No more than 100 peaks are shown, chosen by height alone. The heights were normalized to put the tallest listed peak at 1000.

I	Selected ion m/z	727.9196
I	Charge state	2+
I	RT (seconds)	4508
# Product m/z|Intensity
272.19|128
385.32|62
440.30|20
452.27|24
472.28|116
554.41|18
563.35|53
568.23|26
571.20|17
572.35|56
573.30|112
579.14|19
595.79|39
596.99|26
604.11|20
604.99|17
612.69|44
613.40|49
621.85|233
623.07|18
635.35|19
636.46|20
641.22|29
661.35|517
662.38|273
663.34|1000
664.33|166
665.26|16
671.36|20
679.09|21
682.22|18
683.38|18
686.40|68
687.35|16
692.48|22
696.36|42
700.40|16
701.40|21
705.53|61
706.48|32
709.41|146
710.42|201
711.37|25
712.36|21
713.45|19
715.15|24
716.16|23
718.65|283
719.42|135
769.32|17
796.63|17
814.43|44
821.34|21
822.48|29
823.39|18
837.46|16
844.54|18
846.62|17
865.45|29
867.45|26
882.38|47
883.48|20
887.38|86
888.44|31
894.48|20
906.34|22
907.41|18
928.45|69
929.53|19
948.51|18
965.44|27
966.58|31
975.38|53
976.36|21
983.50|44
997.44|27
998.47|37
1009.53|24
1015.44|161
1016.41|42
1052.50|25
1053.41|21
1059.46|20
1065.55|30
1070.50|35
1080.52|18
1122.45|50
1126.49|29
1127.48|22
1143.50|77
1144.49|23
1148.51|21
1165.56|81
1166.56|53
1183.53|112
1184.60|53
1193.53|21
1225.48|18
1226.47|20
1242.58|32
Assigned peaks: 272.19 y(2), 385.32 y(3), 440.30 b(4), 472.28 y(4), 573.30 y(5), 621.85 y(11)^2, 641.22 b(6), 686.40 y(6), 687.35 y(6) M+1, 718.65 parent-H2O^2, 814.43 y(7), 865.45 b(8)-NH3, 882.38 b(8), 883.48 b(8) M+1, 928.45 y(8), 929.53 y(8) M+1, 965.44 b(9)-H2O, 966.58 b(9)-NH3, 983.50 b(9), 997.44 y(9)-H2O, 998.47 y(9)-NH3, 1015.44 y(9), 1016.41 y(9) M+1, 1052.50 b(10)-H2O, 1070.50 b(10), 1143.50 y(10), 1144.49 y(10) M+1, 1165.56 b(11)-H2O, 1183.53 b(11), 1184.60 b(11) M+1, 1242.58 y(11)
Candidates: {"LVVQSNQLTSLPR": "99%"}
Chemical formula: C63H111N19O20; Monoisotopic mass: 1453.8253 Da; Mass error: -0.4 ppm; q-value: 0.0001; Measured neutral mass: 1453.825 Da

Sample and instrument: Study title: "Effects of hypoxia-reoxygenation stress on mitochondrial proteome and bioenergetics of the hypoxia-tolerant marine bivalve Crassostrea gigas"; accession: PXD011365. The sample under study is from Magallana gigas. The sample: material: gill mitochondria; extract: phosphoprotein-enriched mitochondrial proteins. Protease for the digest: trypsin. Frag. method: CID. MS2 resolution: low (0.5 m/z tolerance).